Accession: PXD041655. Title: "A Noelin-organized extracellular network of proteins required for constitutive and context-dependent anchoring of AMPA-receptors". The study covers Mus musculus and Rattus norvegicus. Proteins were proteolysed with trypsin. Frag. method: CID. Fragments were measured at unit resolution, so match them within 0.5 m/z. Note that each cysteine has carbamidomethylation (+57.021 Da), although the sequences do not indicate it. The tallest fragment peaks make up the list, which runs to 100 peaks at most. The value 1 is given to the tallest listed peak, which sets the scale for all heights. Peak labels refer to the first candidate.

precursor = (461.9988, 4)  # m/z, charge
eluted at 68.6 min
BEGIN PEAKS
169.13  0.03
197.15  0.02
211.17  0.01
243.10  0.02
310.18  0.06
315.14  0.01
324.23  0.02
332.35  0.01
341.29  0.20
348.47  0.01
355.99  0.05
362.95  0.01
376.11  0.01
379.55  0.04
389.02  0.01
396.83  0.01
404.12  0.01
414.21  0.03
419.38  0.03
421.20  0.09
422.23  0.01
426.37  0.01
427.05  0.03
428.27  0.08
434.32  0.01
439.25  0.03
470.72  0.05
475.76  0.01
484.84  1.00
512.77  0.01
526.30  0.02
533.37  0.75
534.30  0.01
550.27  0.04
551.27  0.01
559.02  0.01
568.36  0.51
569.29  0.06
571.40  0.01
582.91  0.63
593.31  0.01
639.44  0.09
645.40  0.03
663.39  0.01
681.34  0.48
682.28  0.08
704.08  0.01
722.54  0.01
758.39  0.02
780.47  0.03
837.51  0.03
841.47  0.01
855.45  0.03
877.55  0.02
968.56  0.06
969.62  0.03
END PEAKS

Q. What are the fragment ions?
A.
y2: 310.18
y5^2: 341.29
b7-18^2: 419.38
y3-18: 421.20
y3-18 iso1: 422.23
b7^2: 428.27
b8^2: 484.84
b9^2: 533.37
y4-18: 550.27
y4-18 iso1: 551.27
y4: 568.36
y4 iso1: 569.29
b10^2: 582.91
b11^2: 639.44
b5: 645.40
y5: 681.34
y5 iso1: 682.28
y6: 780.47
b7-18: 837.51
b7: 855.45
y7: 877.55
b8: 968.56
b8 iso1: 969.62

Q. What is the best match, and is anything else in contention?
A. {"MDELRPLIPVLEEYK": 0.99}